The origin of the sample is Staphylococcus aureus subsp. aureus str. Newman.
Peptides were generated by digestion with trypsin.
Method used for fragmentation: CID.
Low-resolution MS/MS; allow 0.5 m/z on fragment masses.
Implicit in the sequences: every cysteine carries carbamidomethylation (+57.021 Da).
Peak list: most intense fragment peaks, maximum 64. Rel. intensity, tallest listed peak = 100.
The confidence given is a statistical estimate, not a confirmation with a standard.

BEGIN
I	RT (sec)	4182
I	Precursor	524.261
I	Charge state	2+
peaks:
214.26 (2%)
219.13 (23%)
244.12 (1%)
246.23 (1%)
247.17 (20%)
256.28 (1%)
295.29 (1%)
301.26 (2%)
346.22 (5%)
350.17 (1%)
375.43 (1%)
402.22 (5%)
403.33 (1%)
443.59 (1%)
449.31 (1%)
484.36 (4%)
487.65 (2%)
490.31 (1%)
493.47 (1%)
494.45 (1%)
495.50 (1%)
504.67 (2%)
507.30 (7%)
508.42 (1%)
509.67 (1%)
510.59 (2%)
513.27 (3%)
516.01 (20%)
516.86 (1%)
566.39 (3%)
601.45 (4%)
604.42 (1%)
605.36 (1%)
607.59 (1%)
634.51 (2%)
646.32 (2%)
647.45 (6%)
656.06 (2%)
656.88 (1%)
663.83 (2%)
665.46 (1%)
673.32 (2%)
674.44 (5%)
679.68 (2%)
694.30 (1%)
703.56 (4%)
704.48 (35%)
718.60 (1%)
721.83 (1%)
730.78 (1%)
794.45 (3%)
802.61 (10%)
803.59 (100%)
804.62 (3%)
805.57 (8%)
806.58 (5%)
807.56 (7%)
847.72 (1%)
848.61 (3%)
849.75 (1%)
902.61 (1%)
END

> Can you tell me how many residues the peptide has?
Its length is 9 residues.

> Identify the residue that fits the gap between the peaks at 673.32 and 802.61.
Between the peaks lies a gap of 129.29, matching glutamate (E), for which the residue mass is 129.04.

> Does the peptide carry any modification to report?
No, none to report.

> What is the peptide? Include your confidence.
LMQNGEEVK
Est. probability: 90%

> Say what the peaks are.
b6 (673.32) | b7 (802.61) | y7 (803.59) | y7 iso1 (804.62)

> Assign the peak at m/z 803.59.
m/z 803.59 is due to y7, that is, the last 7 residues (QNGEEVK), charge 1+.

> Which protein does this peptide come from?
Arginine--tRNA ligase (argS, A0A7Z1MX88), residues 93 to 101.